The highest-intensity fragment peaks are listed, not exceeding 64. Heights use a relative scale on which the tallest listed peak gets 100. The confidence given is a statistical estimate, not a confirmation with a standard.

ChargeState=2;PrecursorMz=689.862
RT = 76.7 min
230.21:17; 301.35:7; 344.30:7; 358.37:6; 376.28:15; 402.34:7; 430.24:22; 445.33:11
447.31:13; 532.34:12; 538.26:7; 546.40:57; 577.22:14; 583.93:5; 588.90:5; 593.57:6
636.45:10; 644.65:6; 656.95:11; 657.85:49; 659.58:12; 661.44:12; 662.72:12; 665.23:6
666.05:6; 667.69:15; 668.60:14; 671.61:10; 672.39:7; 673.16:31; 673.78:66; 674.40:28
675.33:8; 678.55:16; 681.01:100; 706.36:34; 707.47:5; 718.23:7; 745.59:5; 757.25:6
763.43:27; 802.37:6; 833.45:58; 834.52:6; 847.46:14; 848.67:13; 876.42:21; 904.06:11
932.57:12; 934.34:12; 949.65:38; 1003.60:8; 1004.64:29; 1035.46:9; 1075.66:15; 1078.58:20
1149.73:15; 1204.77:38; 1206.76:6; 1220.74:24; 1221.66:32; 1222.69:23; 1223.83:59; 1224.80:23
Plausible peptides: {"[TMT6plex]-AEFEGLQAER": "99%"}
Mods: a TMT 6/10/11-plex tag on the N-terminus | Chemical formula: C57[13C]4H96N15[15N]O20 | Calculated monoisotopic mass: 1377.7091 Da | Share of listed intensity explained: 38% | Protein: ATP-dependent rRNA helicase RRP3 (PAPYR_2533, A0ABQ8URX5) | Precursor neutral mass: 1377.709 Da | Order not shown by the fragments: none
Peak assignments: 301.35 b1; 358.37 y3-NH3; 402.34 a2; 430.24 b2; 577.22 b3; 673.16 y6; 678.55 a4; 681.01 prec-H2O(2+); 706.36 b4; 707.47 b4 iso1; 745.59 b5-H2O; 763.43 b5; 802.37 y7; 876.42 b6; 932.57 y8-NH3; 949.65 y8; 1004.64 b7; 1075.66 b8; 1078.58 y9; 1204.77 b9

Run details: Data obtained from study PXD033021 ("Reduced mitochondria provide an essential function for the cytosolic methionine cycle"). The biological source of the sample is Paratrimastix pyriformis. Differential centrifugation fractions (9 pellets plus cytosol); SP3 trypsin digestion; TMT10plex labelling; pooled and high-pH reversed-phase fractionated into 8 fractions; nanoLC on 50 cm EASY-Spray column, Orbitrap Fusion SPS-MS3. The sample: material: cells; tmt channels: differential centrifugation subcellular fractions (LOPIT). Digestion protease: trypsin. Fragmentation: CID; instrument: Orbitrap Fusion. Fragment m/z values are accurate only to about 0.5.